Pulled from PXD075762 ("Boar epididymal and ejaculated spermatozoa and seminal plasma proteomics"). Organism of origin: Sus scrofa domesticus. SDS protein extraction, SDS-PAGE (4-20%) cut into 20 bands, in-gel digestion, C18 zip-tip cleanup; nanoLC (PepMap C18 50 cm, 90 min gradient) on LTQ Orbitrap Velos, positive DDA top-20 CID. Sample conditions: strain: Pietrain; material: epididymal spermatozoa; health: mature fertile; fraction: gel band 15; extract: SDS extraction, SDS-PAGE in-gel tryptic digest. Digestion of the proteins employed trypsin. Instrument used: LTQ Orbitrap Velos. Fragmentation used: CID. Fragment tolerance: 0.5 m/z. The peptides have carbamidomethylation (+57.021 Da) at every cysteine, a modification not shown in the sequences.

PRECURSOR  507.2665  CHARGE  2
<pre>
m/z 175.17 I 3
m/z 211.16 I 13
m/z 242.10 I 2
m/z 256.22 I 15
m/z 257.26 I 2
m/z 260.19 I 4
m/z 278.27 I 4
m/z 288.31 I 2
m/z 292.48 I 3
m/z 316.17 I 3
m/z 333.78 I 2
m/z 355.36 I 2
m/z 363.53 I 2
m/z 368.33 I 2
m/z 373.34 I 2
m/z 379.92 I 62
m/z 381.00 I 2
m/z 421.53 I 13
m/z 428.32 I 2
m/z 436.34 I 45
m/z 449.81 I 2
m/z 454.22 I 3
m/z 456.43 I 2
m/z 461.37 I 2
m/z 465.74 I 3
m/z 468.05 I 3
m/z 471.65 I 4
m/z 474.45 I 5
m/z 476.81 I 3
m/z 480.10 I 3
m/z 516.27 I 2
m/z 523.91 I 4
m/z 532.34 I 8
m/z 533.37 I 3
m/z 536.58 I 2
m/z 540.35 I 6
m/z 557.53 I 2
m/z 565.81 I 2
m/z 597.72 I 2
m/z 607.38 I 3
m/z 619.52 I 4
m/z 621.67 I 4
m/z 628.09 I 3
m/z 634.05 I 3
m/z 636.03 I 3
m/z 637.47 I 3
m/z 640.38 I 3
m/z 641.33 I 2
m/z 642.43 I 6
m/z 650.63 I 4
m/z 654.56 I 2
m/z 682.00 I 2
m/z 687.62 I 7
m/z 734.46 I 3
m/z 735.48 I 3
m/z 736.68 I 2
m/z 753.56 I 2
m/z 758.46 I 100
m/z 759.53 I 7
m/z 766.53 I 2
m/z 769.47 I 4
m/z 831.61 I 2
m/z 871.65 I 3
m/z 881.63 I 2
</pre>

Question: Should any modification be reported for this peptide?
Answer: The answer is no.

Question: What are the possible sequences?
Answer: AALPEDELR, probability 99%

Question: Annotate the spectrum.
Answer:
175.17 y1
256.22 b3
288.31 y2
379.92 y6²⁺
436.34 y7²⁺
532.34 y4
533.37 y4 iso1
758.46 y6
759.53 y6 iso1
871.65 y7

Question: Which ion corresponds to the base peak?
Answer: Ion: y6. m/z: 758.46. Corresponds to the last 6 residues (PEDELR), charge 1+.

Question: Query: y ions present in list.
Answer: y1, y2, y4, y6 and y7.